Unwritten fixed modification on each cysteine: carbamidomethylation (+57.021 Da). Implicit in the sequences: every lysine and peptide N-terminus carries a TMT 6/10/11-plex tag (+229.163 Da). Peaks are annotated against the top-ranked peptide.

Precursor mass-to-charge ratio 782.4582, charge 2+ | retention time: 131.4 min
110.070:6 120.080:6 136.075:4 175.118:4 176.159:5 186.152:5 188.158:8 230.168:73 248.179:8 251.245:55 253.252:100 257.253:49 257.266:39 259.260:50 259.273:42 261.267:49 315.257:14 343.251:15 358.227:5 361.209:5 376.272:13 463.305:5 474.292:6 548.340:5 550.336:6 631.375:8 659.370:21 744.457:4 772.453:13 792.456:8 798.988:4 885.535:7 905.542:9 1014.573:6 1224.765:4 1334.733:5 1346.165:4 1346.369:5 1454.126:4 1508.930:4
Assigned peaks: 230.168 [whole tag], 659.370 [b4], 343.251 [b1], 315.257 [a1], 376.272 [y1], 772.453 [b5], 905.542 [y6], 792.456 [y5], 631.375 [a4], 885.535 [b6], 474.292 [b2], 550.336 [y3], 1014.573 [b7], 463.305 [y2], 744.457 [a5]
Top candidate: LMGQILESSK
ID confidence: 99%
PTMs: only the fixed ones
Formula: C63[13C]8H124N14[15N]2O20S
Precursor mass error: -5.7 ppm
Protein match: E3 SUMO-protein ligase RanBP2 (MGAL_10B086143, A0A8B6ERC0)
Location: 61-70

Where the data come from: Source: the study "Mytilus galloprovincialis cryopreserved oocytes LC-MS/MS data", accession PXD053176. The analysed material came from Mytilus galloprovincialis. Experimental condition: material: oocytes; multiplexed conditions: seawater control, DMSO 1.5 M, ethylene glycol 1.5 M, each cryoprotectant with flash freezing or monitored slow freezing; fraction: 7. Proteins were cut into peptides with trypsin. The data come from LTQ Orbitrap Elite.